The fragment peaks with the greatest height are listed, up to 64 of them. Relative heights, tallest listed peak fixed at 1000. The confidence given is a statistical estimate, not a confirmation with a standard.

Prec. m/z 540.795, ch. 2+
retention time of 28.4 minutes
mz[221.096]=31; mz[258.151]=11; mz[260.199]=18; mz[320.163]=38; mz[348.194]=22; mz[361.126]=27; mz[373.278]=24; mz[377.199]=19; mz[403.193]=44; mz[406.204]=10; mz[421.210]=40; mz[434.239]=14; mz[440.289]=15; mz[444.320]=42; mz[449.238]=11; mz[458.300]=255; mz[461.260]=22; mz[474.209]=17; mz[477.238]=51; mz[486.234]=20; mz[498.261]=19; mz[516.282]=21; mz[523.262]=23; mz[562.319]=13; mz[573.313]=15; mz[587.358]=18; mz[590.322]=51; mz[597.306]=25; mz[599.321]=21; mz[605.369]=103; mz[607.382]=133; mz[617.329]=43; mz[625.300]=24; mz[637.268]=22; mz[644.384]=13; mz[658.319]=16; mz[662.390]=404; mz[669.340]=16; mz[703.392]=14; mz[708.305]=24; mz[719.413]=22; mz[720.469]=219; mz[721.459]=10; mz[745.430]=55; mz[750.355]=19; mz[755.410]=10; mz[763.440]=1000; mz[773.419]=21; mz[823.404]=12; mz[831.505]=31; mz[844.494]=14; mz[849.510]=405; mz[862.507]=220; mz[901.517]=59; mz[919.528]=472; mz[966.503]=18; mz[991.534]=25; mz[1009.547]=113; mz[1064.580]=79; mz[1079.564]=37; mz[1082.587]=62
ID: AC(+57.02)ELYAIIK (99%)
Elemental formula: C49H81N11O14S; Intensity explained: 25%; Backbone bonds with an ion: 7 of 8; Protein match: Lipase (AM587_10003767, W2GWB4); Residues: 82-90; Order taken from the database: I8-K9
Ions assigned:
mz,ion
260.199,y2
373.278,y3
444.320,y4
607.382,y5
720.469,y6
849.510,y7
1009.547,y8
474.209,b4
637.268,b5
708.305,b6
831.505,y7-18
991.534,y8-18
348.194,internal-LYA
477.238,internal-ELYA

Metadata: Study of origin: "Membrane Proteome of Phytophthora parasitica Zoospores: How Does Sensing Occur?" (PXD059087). The sample material stems from Phytophthora nicotianae. Conditions of this sample: material: zoospore flagella membrane fraction; time: zoospore stage; medium: V8 liquid medium, then 2% water agar for 7 days, zoospores released in water; extract: membrane-enriched (Mem-PER), SDS-PAGE gel band in-gel tryptic digest. Proteins were digested with trypsin. Instrument = timsTOF Pro.